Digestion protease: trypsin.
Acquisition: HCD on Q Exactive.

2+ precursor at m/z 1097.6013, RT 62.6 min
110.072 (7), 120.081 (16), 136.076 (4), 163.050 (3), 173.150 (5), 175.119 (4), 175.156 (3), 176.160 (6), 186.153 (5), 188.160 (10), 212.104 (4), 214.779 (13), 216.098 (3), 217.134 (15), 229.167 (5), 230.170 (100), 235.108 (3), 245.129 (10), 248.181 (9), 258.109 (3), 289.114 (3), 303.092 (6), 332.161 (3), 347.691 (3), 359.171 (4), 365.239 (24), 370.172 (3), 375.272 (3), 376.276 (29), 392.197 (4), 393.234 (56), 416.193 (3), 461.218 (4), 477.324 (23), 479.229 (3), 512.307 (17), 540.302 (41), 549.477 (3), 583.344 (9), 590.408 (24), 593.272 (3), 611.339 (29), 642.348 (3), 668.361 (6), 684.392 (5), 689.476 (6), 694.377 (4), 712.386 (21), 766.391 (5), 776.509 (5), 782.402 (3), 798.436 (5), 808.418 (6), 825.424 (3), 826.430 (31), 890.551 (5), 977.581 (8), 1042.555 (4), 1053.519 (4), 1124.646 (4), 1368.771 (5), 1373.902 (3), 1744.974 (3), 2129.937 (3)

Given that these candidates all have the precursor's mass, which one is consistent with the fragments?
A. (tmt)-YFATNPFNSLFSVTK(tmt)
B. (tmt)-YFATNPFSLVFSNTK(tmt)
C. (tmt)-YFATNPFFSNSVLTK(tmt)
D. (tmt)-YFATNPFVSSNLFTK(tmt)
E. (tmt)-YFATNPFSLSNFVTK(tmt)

Result: C, (tmt)-YFATNPFFSNSVLTK(tmt). The b and y ions that match come to 9 for A, 9 for B, 14 for C, 9 for D and 9 for E.

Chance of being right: 99%
Matched peaks: 376.28 -> y1 | 477.32 -> y2 | 590.41 -> y3 | 689.48 -> y4 | 776.51 -> y5 | 890.55 -> y6 | 977.58 -> y7 | 1124.65 -> y8 | 1368.77 -> y10 | 393.23 -> b1 | 540.30 -> b2 | 611.34 -> b3 | 712.39 -> b4 | 826.43 -> b5 | 694.38 -> b4-H2O | 808.42 -> b5-H2O | 1053.52 -> b7-NH3 | 365.24 -> a1 | 512.31 -> a2 | 583.34 -> a3 | 684.39 -> a4 | 798.44 -> a5 | 212.10 -> internal NP | 216.10 -> internal TN | 217.13 -> internal PF-CO | 235.11 -> internal FS | 245.13 -> internal PF | 289.11 -> internal SNS | 359.17 -> internal NPF | 392.20 -> internal PFF | 479.23 -> internal PFFS | 593.27 -> internal PFFSN | 120.08 -> immonium F | 136.08 -> immonium Y | 230.17 -> cleaved tag